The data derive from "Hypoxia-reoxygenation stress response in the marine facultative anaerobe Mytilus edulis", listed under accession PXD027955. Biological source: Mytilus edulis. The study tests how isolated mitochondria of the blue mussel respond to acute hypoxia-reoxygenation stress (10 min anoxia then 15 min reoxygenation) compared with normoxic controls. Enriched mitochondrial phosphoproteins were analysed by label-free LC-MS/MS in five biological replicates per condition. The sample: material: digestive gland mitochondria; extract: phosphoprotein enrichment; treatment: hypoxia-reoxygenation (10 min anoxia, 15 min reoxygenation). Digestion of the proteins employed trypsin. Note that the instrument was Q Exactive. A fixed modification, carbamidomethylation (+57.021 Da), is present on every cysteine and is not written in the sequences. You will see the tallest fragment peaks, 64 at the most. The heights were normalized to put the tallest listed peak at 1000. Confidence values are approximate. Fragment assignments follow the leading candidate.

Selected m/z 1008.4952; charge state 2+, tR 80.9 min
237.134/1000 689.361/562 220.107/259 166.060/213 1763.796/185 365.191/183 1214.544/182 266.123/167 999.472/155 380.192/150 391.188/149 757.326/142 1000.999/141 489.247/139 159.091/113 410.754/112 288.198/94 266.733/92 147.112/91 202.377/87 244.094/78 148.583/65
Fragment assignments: 147.112 -> y1+ +K, 689.361 -> y5+, 237.134 -> b2+ +VH, 365.191 -> b3+ +Q, 1214.544 -> b11+, 999.472 -> precursor-H2O++, 244.094 -> QD internal, 266.123 -> HQ internal, 380.192 -> LHE internal
Top hit: VHQDEFNTTAALHELYK, 0.90
Formula: C90H134N24O29 | Calculated mass: 2014.9749 Da | Precursor error: +0.5 ppm | Backbone bonds with an ion: 5 of 16 | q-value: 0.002 | Source protein: PLXNA (MEDL_1020, A0A8S3PQ76) | Residues: 1435-1451 | Protein's organism: Mytilus edulis | Neutral mass: 2014.976 Da | Order taken from the database: V1-H2, D4-A11, H13-Y16